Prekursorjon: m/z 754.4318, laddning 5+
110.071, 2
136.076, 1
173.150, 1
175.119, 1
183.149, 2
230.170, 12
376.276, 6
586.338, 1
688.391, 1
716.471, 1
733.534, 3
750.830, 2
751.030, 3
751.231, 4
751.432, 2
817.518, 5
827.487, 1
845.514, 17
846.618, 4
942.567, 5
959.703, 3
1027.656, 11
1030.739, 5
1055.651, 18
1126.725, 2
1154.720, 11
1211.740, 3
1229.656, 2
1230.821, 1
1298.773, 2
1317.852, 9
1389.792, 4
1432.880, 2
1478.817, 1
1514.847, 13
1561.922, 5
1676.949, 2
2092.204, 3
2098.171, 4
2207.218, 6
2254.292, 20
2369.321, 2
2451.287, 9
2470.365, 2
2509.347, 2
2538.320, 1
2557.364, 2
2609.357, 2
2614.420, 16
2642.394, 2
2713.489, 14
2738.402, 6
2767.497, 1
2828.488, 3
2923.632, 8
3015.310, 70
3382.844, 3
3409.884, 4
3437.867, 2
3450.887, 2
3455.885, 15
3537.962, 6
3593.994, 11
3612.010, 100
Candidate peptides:
#1 (tmt)-EK(tmt)EPIVGSTDYGK(tmt)DEDSAEALLK(tmt)K(tmt): strong
#2 (tmt)-K(tmt)EEPIVGSTDYGK(tmt)DEDSAEALLK(tmt)K(tmt): very weak
These differ by one swap of neighbours.
Modified residues: a TMT 6/10/11-plex tag on the N-terminus, a TMT 6/10/11-plex tag on K2, a TMT 6/10/11-plex tag on K13, a TMT 6/10/11-plex tag on K23 and a TMT 6/10/11-plex tag on K24; Molecular formula: C153[13C]20H284N33[15N]5O53; Precursor error: +0.2 ppm; Intensity explained: 50%; Bonds covered: 20 of 23; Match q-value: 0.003; Protein: Spectrin alpha chain, non-erythrocytic 1 (SPTAN1, Q13813); Protein positions: 908-931; Protein's organism: Homo sapiens; Precursor neutral mass: 3767.123 Da; Residues the ladder does not order: E1-K2, Y11-K13
Peak identities (best match):
376.276: y1
733.534: y2
846.618: y3
959.703: y4
1030.739: y5
1230.821: y7
1317.852: y8
1432.880: y9
1561.922: y10
1676.949: y11
2254.292: y14
2369.321: y15
2470.365: y16
2614.420: y18
2713.489: y19
2923.632: y21
716.471: b2
845.514: b3
942.567: b4
1055.651: b5
1154.720: b6
1211.740: b7
1298.773: b8
1514.847: b10
2092.204: b13
2207.218: b14
2451.287: b16
2538.320: b17
2609.357: b18
2738.402: b19
817.518: a3
1027.656: a5
1126.725: a6
750.830: parent-H2O^5
751.030: parent-NH3^5
136.076: immonium Y
230.170: whole tag
751.231: parent-NH3^5 isotope
751.432: parent-NH3^5 2nd isotope

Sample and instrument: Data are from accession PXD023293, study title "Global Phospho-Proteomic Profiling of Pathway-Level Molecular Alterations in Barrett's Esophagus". The sample analysed here came from Homo sapiens. Recorded for this sample: material: esophageal biopsy; multiplexed: Barrett's esophagus, paired adjacent normal and non-Barrett's control biopsies. The enzyme used for digestion was trypsin. Note that the instrument was Q Exactive HF-X. The software merged each recognised isotope cluster into one peak at charge 1.